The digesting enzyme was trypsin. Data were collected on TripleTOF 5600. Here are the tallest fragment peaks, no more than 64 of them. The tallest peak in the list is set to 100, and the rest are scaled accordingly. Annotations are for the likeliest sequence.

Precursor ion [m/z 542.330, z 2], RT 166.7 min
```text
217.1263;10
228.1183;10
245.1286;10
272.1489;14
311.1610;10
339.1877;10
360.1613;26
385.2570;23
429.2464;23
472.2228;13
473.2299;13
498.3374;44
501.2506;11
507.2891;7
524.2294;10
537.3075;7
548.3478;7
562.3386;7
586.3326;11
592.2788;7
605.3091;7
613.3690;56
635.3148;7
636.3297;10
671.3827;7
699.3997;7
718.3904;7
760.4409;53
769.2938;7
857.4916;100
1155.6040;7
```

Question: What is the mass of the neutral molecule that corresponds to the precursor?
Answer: The value is 1082.645 Da, the product of (m/z − 1.00728) and 2.

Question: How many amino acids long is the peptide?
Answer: 9 residues.

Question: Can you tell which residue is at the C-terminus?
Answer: Arginine, symbol R.

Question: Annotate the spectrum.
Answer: y_3 +IPR at 385.2570; y_4 +I at 498.3374; y_5 +D at 613.3690; y_6 +F at 760.4409; y_7 +P at 857.4916; y_7²⁺ at 429.2464; b_5 at 586.3326; b_6 +I at 699.3997; int. PF at 245.1286

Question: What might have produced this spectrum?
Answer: LIPFDIIPR
Confidence: 0.99
Alternatives: none

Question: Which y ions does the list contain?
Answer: y3, y4, y5, y6 and y7.

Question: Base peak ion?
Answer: m/z 857.4916 is due to y_7, that is, the last 7 residues (PFDIIPR), charge 1+.